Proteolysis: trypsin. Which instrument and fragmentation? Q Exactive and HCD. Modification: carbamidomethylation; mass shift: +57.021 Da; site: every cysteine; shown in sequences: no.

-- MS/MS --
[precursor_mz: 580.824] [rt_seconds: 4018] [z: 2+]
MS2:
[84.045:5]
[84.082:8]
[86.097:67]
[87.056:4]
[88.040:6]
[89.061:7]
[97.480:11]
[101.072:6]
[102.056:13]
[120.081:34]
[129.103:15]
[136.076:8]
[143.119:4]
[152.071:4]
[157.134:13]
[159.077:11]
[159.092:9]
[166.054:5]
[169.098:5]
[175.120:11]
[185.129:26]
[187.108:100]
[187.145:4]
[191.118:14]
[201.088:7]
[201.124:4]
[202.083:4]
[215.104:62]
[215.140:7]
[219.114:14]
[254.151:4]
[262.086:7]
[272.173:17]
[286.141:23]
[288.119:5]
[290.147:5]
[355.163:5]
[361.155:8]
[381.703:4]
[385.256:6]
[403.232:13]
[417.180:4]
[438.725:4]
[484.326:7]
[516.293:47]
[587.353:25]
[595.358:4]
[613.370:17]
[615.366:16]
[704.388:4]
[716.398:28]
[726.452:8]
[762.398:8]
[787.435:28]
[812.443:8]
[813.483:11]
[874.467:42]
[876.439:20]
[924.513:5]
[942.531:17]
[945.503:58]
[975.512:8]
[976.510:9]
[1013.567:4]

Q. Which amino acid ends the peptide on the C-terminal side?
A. Residue: arginine (R).

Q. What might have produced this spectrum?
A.
1. FAESLEVIPR: 99%

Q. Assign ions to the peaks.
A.
mz,ion
175.12,y1
272.17,y2
385.26,y3
484.33,y4
613.37,y5
726.45,y6
813.48,y7
942.53,y8
1013.57,y9
219.11,b2
595.36,y5-H2O
924.51,y8-H2O
417.18,b4-H2O
191.12,a2
288.12,int(AES)
84.05,imm(E-H2O)
86.10,imm(L/I)
102.06,imm(E)
120.08,imm(F)

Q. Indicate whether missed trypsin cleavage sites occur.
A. No missed sites.